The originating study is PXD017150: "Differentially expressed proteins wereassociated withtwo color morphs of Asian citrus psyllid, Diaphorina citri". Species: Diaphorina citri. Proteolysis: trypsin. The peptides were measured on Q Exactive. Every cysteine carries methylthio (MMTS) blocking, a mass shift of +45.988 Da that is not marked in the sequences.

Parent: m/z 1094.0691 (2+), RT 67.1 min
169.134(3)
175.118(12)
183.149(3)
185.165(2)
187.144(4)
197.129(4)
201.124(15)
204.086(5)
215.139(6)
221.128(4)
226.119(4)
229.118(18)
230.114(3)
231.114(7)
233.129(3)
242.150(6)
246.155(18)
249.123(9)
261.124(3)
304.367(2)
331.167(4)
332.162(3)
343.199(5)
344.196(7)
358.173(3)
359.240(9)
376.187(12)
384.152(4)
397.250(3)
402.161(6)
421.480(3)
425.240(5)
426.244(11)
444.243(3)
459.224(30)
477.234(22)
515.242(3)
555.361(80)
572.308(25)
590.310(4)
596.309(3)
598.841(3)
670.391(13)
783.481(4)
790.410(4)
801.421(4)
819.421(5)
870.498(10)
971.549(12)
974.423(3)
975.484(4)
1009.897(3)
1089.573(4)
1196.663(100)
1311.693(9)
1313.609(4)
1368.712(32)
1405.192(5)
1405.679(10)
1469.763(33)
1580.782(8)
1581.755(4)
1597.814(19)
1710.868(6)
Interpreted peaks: internal-PV-CO = 169.13, y1 = 175.12, internal-TL-CO = 187.14, internal-PV = 197.13, a2 = 201.12, internal-TL = 215.14, internal-FT-CO = 221.13, internal-PQ = 226.12, b2 = 229.12, internal-QT = 230.11, internal-FT-H2O = 231.11, internal-LQ = 242.15, y2 = 246.16, internal-FT = 249.12, internal-TLQ = 343.20, b3-H2O = 358.17, y3 = 359.24, b3 = 376.19, internal-QTGD = 402.16, internal-IDPV = 425.24, internal-TLQT = 444.24, b4-H2O = 459.22, b4 = 477.23, y5 = 555.36, b5-H2O = 572.31, b5 = 590.31, y11++ = 598.84, y6 = 670.39, y7 = 783.48, y15-H2O++ = 790.41, b7-H2O = 801.42, b7 = 819.42, y8 = 870.50, y9 = 971.55, y11 = 1196.66, y12 = 1311.69, y13 = 1368.71, y14 = 1469.76, y15-NH3 = 1580.78, y15 = 1597.81
Proposed sequence: DIFTLQTGDPQTSIDPVIAR, 0.99
Molecular formula: C96H155N25O33
Theoretical neutral mass: 2186.1219 Da
Error: +0.8 ppm
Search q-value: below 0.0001
Protein match: Uncharacterized protein LOC103515247 (LOC103515247, A0A3Q0J5N6)
Position in protein: 622-641
Precursor neutral mass: 2186.124 Da
Order not shown by the fragments: D1-I2, P10-Q11, P16-V17